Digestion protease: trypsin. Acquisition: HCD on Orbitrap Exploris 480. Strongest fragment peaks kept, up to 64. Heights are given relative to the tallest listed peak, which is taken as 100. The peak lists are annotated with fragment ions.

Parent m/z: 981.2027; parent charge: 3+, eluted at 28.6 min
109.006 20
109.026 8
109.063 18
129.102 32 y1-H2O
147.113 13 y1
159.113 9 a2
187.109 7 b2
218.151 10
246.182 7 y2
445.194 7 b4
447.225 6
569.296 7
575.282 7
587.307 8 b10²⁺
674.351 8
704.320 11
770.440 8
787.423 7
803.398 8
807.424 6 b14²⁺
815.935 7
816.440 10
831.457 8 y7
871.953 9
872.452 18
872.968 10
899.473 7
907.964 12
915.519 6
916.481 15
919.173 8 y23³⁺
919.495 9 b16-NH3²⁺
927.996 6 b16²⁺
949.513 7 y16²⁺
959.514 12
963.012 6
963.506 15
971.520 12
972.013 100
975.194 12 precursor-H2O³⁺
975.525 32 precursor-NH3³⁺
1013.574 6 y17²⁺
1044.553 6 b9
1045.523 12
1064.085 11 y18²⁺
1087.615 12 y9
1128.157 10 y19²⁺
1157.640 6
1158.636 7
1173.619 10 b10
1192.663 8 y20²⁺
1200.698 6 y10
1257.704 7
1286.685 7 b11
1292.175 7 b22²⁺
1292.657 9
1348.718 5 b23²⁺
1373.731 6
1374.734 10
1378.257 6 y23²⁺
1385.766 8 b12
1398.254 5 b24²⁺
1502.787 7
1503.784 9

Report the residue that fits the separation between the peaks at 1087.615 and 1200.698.
The gap equals 113.083 and corresponds to leucine or isoleucine (L/I), which has a residue mass of 113.084.

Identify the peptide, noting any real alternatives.
SVEELEKTKELVNNQIQKTNQEIVK
Reliability: 99%